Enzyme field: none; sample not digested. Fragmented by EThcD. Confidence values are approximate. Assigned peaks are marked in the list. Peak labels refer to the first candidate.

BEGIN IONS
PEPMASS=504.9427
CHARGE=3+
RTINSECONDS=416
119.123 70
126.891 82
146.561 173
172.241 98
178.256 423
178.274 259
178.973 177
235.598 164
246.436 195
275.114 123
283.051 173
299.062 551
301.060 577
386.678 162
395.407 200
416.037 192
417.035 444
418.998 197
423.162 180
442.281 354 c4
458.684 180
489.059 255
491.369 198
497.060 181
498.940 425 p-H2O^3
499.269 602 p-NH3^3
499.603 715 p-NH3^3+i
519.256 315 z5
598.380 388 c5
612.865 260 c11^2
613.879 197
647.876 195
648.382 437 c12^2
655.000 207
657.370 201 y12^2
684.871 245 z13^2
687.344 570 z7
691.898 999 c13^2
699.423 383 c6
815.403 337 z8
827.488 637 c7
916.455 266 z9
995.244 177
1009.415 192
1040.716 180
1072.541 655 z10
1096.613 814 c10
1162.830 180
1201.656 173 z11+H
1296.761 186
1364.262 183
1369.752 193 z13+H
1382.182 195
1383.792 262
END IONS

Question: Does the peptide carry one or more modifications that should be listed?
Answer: Negative.

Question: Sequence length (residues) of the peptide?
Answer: It contains 14 residues.

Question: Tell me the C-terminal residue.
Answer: Glutamate, symbol E.

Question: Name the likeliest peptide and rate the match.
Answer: {"QAPKRTQAPTKASE": 0.99}

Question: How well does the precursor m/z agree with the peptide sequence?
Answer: We calculate m/z 504.9425, so the error is +0.4 ppm.